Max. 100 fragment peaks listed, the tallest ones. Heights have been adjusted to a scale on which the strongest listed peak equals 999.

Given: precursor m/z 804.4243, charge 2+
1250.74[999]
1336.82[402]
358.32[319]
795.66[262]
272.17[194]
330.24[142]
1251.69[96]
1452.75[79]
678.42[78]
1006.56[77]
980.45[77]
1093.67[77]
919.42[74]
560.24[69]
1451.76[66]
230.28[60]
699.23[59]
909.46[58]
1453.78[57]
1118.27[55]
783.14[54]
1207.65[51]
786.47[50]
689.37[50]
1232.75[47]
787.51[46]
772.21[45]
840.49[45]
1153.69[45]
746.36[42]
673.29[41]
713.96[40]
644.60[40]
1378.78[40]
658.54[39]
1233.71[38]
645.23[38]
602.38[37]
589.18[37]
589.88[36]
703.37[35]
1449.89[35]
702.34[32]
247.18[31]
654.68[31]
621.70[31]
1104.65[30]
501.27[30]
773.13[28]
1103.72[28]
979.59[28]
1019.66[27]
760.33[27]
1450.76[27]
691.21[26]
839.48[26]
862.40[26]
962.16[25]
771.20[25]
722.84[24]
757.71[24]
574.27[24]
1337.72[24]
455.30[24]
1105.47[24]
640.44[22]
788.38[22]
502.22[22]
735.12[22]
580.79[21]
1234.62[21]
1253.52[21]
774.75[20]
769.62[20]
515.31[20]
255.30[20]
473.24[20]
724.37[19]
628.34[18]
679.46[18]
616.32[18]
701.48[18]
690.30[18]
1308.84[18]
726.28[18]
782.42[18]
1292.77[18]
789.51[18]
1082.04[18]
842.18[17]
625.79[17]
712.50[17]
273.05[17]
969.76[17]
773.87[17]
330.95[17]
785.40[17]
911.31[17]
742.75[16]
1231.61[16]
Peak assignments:
y(2)	272.17
a(1)	330.24
b(1)	358.32
b(2)	455.30
y(4)	515.31
a(3)	574.27
b(3)	602.38
b(4)	689.37
b(4)+i	690.30
b(5)	746.36
precursor-H2O^2	795.66
y(7)	862.40
b(6)	909.46
y(8)	919.42
b(7)	980.45
y(9)	1006.56
b(8)	1093.67
y(10)	1153.69
b(9)	1207.65
y(11)-H2O	1232.75
y(11)	1250.74
y(11)+i	1251.69
b(10)	1336.82
b(10)+i	1337.72
Likeliest peptide: [TMT6plex]-QPFSGYALNEPR
Posterior probability: 99%
Monoisotopic mass: 1606.8306 Da | Error: +2.1 ppm | Share of listed intensity explained: 58% | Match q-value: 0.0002 | Protein: tRNA (guanine(37)-N1)-methyltransferase (PAPYR_1245, A0ABQ8USH8) | Protein's organism: Paratrimastix pyriformis | Neutral mass: 1606.834 Da | Order not shown by the fragments: P11-R12

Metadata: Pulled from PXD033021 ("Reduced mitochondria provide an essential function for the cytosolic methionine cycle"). The sample analysed here came from Paratrimastix pyriformis. The digestion used trypsin. MS/MS on Orbitrap Fusion, fragmentation by CID. Low-resolution MS/MS; allow 0.5 m/z on fragment masses.